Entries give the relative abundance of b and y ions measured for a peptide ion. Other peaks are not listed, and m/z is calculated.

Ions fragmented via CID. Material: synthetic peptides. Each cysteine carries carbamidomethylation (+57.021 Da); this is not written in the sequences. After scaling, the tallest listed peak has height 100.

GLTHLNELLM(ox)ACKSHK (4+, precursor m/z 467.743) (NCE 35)
147.113 1 y1
167.104 1 y4^3
171.113 3 b2
186.106 1 y3^2
205.113 1 b4^2
220.448 1 y5^3
244.127 1 y6^3
250.153 1 y4^2
261.655 1 b5^2
272.160 1 b3
284.172 1 y2
293.139 1 y7^3
318.677 1 b6^2
330.833 1 y8^3
365.687 1 y6^2
368.528 2 y9^3
371.204 1 y3
383.198 3 b7^2
409.219 1 b4
411.542 1 y10^3
439.205 9 y7^2
439.740 9 b8^2
487.251 4 y12^3
495.747 29 y8^2
496.282 29 b9^2
499.299 1 y4
499.923 1 b13^3
522.303 1 b5
528.934 1 b14^3
532.938 1 y13^3
552.289 7 y9^2
566.620 100 y14^3
569.800 1 b10^2
574.620 1 b15^3
604.315 1 y15^3
605.318 1 b11^2
616.810 6 y10^2
636.346 1 b6
659.329 1 y5
673.831 1 y11^2
685.334 1 b12^2
730.366 1 y6
730.373 1 y12^2
749.381 1 b13^2
765.389 2 b7
792.897 1 b14^2
798.903 1 y13^2
849.427 1 y14^2
861.427 1 b15^2
878.473 1 b8
990.486 1 y8

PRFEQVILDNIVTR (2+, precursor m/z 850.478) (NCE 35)
254.161 3 b2
276.167 1 y2
375.235 2 y3
401.230 2 b3
435.745 1 b7^2
472.282 1 y8^2
488.319 2 y4
492.287 1 b8^2
521.816 1 y9^2
530.272 15 b4
549.801 2 b9^2
602.362 100 y5
606.822 4 b10^2
658.331 4 b5
663.364 3 b11^2
717.389 8 y6
757.399 8 b6
763.422 1 b13^2
801.952 3 y13^2
830.473 12 y7
870.483 9 b7
943.557 17 y8
983.567 7 b8
1042.625 10 y9
1098.594 100 b9
1170.684 20 y10
1212.637 7 b10
1299.727 6 y11
1325.721 5 b11
1424.790 5 b12
1446.795 16 y12
1525.837 3 b13

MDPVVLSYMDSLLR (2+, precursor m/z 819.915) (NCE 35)
247.075 1 b2
288.203 4 y2
344.127 2 b3
401.287 3 y3
443.196 7 b4
449.229 1 y7^2
488.319 10 y4
542.264 30 b5
549.287 1 y9^2
598.821 1 y10^2
603.346 15 y5
648.355 1 y11^2
655.348 38 b6
696.881 100 y12^2
734.387 24 y6
742.380 20 b7
754.395 4 y13^2
897.450 31 y7
905.444 14 b8
984.482 68 y8
1036.484 8 b9
1097.566 58 y9
1151.511 7 b10
1196.634 22 y10
1238.543 3 b11
1295.703 2 y11
1351.627 2 b12
1392.755 4 y12
1464.711 4 b13
1507.782 1 y13

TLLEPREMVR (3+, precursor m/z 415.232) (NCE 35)
175.119 1 y1
203.118 1 y3^2
215.139 17 b2
274.187 1 y2
328.223 2 b3
355.713 1 b6^2
394.216 13 y6^2
405.228 25 y3
457.266 2 b4
458.737 5 y7^2
515.279 100 y8^2
534.270 1 y4
554.318 1 b5
571.821 3 y9^2
710.420 1 b6
839.462 1 b7

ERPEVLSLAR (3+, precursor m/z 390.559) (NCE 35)
175.119 2 y1
180.124 2 y3^2
192.106 1 b3^2
223.640 19 y4^2
246.156 22 y2
256.627 1 b4^2
280.182 35 y5^2
286.151 1 b2
306.161 9 b5^2
329.716 2 y6^2
359.240 24 y3
362.703 79 b6^2
383.204 3 b3
394.237 1 y7^2
406.219 15 b7^2
442.764 1 y8^2
446.272 100 y4
462.761 7 b8^2
498.280 2 b9^2
512.246 12 b4
520.814 3 y9^2
559.356 12 y5
611.315 35 b5
658.425 1 y6
724.399 8 b6
787.467 1 y7
811.431 1 b7

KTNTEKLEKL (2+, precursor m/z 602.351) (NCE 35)
230.150 3 b2
260.197 10 y2
389.239 2 y3
408.235 1 b7^2
472.756 4 b8^2
487.779 3 y8^2
502.324 9 y4
536.803 100 b9^2
538.303 20 y9^2
574.283 6 b5
630.419 7 y5
702.378 8 b6
759.461 6 y6
815.462 12 b7
860.509 6 y7
944.505 33 b8
974.552 8 y8
1075.599 14 y9